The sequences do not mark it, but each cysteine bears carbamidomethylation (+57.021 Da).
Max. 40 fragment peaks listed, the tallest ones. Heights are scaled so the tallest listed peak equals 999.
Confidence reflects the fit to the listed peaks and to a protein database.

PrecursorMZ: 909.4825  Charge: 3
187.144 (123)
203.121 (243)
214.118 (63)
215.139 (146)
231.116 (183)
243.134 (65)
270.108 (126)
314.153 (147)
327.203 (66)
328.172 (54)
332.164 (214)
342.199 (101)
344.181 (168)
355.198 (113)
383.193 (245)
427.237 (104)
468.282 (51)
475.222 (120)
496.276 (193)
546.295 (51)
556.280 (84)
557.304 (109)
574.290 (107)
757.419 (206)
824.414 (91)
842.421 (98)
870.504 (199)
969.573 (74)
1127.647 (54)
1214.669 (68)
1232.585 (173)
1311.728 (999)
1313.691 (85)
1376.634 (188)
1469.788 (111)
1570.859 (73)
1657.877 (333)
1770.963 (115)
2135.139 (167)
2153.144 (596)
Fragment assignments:
557.304 → y5
757.419 → y7 +SL
870.504 → y8 +L
969.573 → y9 +V
1127.647 → y11 +GT
1214.669 → y12 +S
1311.728 → y13 +P
1469.788 → y15 +GT
1657.877 → y17 +ST
1770.963 → y18 +I
2153.144 → y22
231.116 → b2 +VM
332.164 → b3 +T
574.290 → b5 +LE
2135.139 → y22-H2O
314.153 → b3-H2O
427.237 → b4-H2O
556.280 → b5-H2O
203.121 → a2
546.295 → a5
187.144 → internal TL-CO
215.139 → internal TL
243.134 → internal LE
270.108 → internal PGD
344.181 → internal TLE
383.193 → internal PGDI
475.222 → internal MTLE
496.276 → internal PGDII
Likeliest peptide: VMTLEPGDIISTGTPSGTVLSLSSHVK [99%]
Modified residues: none
Chemical formula: C118H200N30O41S
Precursor error: +1.8 ppm
Matched intensity: 82%
Backbone bonds with an ion: 13 of 26
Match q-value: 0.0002
From protein: 5-carboxymethyl-2-hydroxymuconate Delta-isomerase (NVIE_015830, A0A060HGW9)
Location: 241-267
Taxon: Nitrososphaera viennensis
Order taken from the database: V1-M2, L4-E5, P6-I9, S11-T12, G13-T14, G17-T18, S21-L22, S23-K27

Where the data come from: The sample was prepared from Nitrososphaera viennensis EN76. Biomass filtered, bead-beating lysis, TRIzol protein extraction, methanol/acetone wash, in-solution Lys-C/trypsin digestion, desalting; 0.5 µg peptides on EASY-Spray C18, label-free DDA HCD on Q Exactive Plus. The sample: strain: EN76; material: cells; treatment: copper limitation (TETA chelator); time: 13 days; extract: TRIzol protein extract. Proteins were cut into peptides with trypsin. The instrument was Q Exactive Plus. Multiply charged fragments may be listed at their singly charged m/z, since the data were charge-deconvoluted.